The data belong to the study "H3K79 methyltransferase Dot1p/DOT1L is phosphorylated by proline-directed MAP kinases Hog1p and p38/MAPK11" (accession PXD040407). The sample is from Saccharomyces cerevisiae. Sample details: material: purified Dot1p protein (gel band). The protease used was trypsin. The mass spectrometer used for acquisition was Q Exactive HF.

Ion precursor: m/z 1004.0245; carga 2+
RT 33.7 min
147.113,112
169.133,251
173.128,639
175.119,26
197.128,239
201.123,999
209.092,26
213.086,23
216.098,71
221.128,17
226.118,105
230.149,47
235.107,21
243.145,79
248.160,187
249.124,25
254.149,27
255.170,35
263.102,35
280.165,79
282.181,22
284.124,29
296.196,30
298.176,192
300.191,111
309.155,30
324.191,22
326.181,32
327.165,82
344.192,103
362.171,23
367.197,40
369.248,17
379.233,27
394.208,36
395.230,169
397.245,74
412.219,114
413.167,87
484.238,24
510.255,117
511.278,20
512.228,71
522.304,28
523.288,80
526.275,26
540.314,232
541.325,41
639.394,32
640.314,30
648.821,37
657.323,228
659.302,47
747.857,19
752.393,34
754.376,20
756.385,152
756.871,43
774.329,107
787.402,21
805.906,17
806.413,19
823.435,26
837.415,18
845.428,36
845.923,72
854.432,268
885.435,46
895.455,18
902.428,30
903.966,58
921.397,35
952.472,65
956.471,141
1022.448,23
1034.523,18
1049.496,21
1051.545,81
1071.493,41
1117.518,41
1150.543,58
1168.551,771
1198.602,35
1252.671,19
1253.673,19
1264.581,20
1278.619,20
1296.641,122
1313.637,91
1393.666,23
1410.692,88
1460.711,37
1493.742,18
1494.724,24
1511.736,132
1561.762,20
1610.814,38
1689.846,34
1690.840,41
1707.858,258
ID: TVVPVTNKPDAEVFDFTK, 0.99
Modified residues: none; Molecular formula: C92H143N21O29; Calculated monoisotopic mass: 2006.0361 Da; Share of listed intensity explained: 81%; Bonds covered: 16 of 17; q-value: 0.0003; Measured neutral mass: 2006.034 Da; Residues whose order the peaks leave open: T1-V2
Assigned peaks:
y1 147.11
VP-CO internal 169.13
a2 173.13
VP internal 197.13
b2 201.12
PD internal 213.09
TN internal 216.10
FT-CO internal 221.13
y2-H2O 230.15
FD-CO internal 235.11
NK internal 243.15
y2 248.16
FT internal 249.12
FD internal 263.10
PVT-H2O internal 280.17
b3-H2O 282.18
PDA internal 284.12
VVP internal 296.20
PVT internal 298.18
b3 300.19
TNK-H2O internal 326.18
TNK internal 344.19
VFD internal 362.17
a4 369.25
b4-H2O 379.23
y3 395.23
b4 397.25
PVTN internal 412.22
PDAE internal 413.17
y4 510.26
PVTNK internal 540.31
y11-NH3(2+) 640.31
y11(2+) 648.82
y5 657.32
PDAEVF internal 659.30
y13-NH3(2+) 747.86
y6 756.39
y14(2+) 805.91
y14(2+) isotope 806.41
y15-H2O(2+) 845.43
y15-NH3(2+) 845.92
y15(2+) 854.43
y7 885.44
y16-NH3(2+) 895.46
y16(2+) 903.97
y8 956.47
y9 1071.49
y10-H2O 1150.54
y10 1168.55
y11 1296.64
y12-NH3 1393.67
y12 1410.69
y13 1511.74
y14 1610.81
y15-H2O 1689.85
y15-NH3 1690.84
y15 1707.86